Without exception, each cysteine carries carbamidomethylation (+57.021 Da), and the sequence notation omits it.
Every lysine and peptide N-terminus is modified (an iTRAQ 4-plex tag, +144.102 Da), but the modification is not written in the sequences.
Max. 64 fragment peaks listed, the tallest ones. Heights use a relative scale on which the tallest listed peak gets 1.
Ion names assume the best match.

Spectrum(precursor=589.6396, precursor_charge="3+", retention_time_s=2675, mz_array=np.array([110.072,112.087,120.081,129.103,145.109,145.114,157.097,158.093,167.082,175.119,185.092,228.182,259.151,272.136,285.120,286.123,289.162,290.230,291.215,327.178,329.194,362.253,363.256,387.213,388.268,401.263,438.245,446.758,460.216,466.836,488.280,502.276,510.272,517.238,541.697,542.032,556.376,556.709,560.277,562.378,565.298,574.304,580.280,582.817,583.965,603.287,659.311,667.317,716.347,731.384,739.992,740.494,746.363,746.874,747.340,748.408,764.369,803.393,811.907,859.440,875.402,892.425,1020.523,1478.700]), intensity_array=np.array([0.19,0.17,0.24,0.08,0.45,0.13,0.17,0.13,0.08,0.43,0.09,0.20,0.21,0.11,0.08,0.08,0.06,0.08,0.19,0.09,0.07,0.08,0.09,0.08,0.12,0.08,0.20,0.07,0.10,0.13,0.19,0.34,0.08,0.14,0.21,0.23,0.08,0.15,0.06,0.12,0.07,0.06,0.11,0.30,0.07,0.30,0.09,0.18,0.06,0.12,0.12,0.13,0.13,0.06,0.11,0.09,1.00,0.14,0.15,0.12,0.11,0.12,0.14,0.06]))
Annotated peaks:
mz,ion
175.119,y1 +R
289.162,y2 +N
580.280,y5 +GSF
667.317,y6 +S
764.369,y7 +P
892.425,y8 +Q
582.817,y9^2+ +K
259.151,b1 +N
387.213,b2 +Q
603.287,b4 +TD
438.245,b5^2+ +K
502.276,b6^2+ +Q
158.093,y1-17
272.136,y2-17
746.363,y7-18
747.340,y7-17
875.402,y8-17
574.304,y9-17^2+
583.965,p-17^3+
157.097,internal PS-28
167.082,internal PS-18
185.092,internal PS
401.263,internal KQ
112.087,imm. R-17
120.081,imm. F
145.109,whole tag
Ranking:
#1 NQTDKQPSGSFNR - confident, 99%
Molecular formula: C68[13C]6H119N23[15N]2O25
Explained intensity: 55%

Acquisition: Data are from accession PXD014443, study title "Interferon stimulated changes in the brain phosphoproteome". The sample was prepared from Mus musculus. Sample details: material: primary astrocytes; extract: singly phosphorylated peptides; fraction: 2. The protein sample was treated with trypsin for digestion. Spectra from Q Exactive.